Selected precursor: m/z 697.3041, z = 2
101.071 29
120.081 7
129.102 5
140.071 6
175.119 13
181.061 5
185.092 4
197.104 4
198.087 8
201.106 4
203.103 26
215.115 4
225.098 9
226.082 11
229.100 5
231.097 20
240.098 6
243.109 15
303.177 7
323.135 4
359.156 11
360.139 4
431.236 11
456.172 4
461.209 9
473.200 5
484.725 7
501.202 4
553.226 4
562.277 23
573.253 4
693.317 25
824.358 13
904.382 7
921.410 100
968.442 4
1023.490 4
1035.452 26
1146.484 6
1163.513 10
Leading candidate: TEQNPMMMQQR (99%)
Formula: C54H92N18O19S3 | Calculated mass: 1392.5948 Da | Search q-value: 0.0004
Assigned peaks: y1 at 175.119, y2 at 303.177, y3 at 431.236, y4 at 562.277, y5 at 693.317, y6 at 824.358, y7 at 921.410, y7^2 at 461.209, y8 at 1035.452, y9 at 1163.513, b2 at 231.097, b3 at 359.156, b4 at 473.200, y7-NH3 at 904.382, y9-NH3 at 1146.484, b4-NH3 at 456.172, b5-NH3 at 553.226, a2 at 203.103, int. PM-CO at 201.106, int. QN-CO at 215.115, int. PM at 229.100, int. QN at 243.109, int. PMM at 360.139, immonium Q at 101.071

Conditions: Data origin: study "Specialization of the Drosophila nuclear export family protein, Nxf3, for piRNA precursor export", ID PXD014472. The sample comes from Drosophila melanogaster. The proteins had been digested by trypsin. Acquisition details: instrument Q Exactive HF, fragmentation HCD.